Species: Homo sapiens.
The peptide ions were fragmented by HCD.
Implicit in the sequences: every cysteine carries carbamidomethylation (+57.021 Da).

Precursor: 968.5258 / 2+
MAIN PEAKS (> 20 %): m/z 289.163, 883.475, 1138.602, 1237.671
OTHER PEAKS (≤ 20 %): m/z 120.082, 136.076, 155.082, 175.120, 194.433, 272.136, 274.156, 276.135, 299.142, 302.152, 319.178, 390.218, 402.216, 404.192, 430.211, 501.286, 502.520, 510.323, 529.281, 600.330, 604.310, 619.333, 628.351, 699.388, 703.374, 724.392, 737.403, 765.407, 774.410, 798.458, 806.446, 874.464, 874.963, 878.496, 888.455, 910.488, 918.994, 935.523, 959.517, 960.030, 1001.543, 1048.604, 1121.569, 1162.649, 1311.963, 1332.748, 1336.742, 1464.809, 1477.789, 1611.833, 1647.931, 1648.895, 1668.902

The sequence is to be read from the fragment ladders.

The precursor has m/z 968.5258 and charge 2+, which gives a neutral mass of 1935.037 Da.

We read the y series from the C-terminus, starting from water plus a proton (19.018):
y1 175.120: +156.102 = R
y2 289.163: +114.043 = N
y3 404.192: +115.029 = D
y5 604.310: +200.118 = a gap (could be L/I + S, or T + V, in either order)
y6 703.374: +99.064 = V
y7 774.410: +71.036 = A
y8 888.455: +114.045 = N
y9 1001.543: +113.088 = L/I
y10 1138.602: +137.059 = H
y11 1237.671: +99.069 = V
y12 1336.742: +99.071 = V
y13 1464.809: +128.067 = Q
y15 1668.902: +204.093 = a gap (could be F + G, in either order)
Interval from the last y ion to the full peptide (MH+): 267.14 = residues left unassigned

b ladder, starting at 1.007 for a proton, read from the N-terminus:
b ion 699.388: +698.381 = residues left unassigned
b ion 798.458: +99.070 = V
b ion 935.523: +137.065 = H
b ion 1048.604: +113.081 = L/I
b ion 1162.649: +114.045 = N
b ion 1332.748: +170.099 = a gap (could be A + V, or G + L/I, in either order)

Partial sequence: <gap 267.14><gap 204.093>QVVHLNAV<gap 200.118>DNR. Leu and Ile weigh the same, so both are written L.

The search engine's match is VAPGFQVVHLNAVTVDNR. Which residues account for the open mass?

267.14 = VAP (calculated 267.158)
204.093 = GF (calculated 204.090)
200.118 = TV (calculated 200.116)
The peptide's calculated mass is 1935.033 Da.

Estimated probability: 0.99
Fragment annotation:
y_1	175.12
y_2	289.16
y_3	404.19
y_5	604.31
y_6	703.37
y_7	774.41
y_8	888.46
y_9	1001.54
y_10	1138.60
y_11	1237.67
y_11^2+	619.33
y_12	1336.74
y_13	1464.81
y_14^2+	806.45
y_15	1668.90
y_16^2+	883.48
y_17^2+	918.99
b_7	699.39
b_8	798.46
b_9	935.52
b_10	1048.60
b_11	1162.65
b_13	1332.75
y_2-NH3	272.14
y_10-NH3	1121.57
y_13-NH3^2+	724.39
y_16-H2O^2+	874.46
y_16-NH3^2+	874.96
y_17-NH3^2+	910.49
precursor-H2O^2+	959.52
precursor-NH3^2+	960.03
int. PG	155.08
int. FQ	276.14
int. PGF	302.15
int. PGFQ	430.21
int. PGFQV	529.28
int. PGFQVV	628.35
immonium F	120.08